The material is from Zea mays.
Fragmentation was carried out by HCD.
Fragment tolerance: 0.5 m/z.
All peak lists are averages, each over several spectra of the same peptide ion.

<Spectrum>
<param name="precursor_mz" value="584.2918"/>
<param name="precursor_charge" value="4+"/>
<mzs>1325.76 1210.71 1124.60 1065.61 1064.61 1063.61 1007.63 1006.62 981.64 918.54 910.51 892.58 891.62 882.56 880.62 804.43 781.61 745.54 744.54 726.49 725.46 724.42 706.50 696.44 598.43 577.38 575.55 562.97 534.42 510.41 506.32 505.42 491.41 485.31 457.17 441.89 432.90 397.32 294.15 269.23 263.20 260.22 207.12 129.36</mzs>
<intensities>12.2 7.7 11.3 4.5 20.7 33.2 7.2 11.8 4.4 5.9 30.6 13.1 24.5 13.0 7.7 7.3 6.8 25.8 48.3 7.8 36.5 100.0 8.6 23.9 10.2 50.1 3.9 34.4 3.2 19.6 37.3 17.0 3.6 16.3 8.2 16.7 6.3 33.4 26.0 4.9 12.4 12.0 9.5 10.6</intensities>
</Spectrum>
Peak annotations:
- y2, 260.22
- y3, 397.32
- y4, 510.41
- y6, 744.54
- y7, 891.62
- y8, 1006.62
- y9, 1063.61
- y10, 1210.71
- y11, 1325.76
- b2, 294.15
- b4, 506.32
- b5, 577.38
- b6, 724.42
- b7, 910.51
- b8 2+, 505.42
- b9, 1124.60
- b9 2+, 562.97
- b6-H2O, 706.50
- a6, 696.44
- a7, 882.56
- a8, 981.64
- b6 iso1, 725.46
- y6 iso1, 745.54
- y7 iso1, 892.58
- y8 iso1, 1007.63
- y9 iso1, 1064.61
Best match: RHPDAFWVDFGDFSFLHIK - 0.99
Modifications: none; Theoretical neutral mass: 2333.1382 Da; Residues the ladder does not order: R1-H2, P3-D4, S14-F15, I18-K19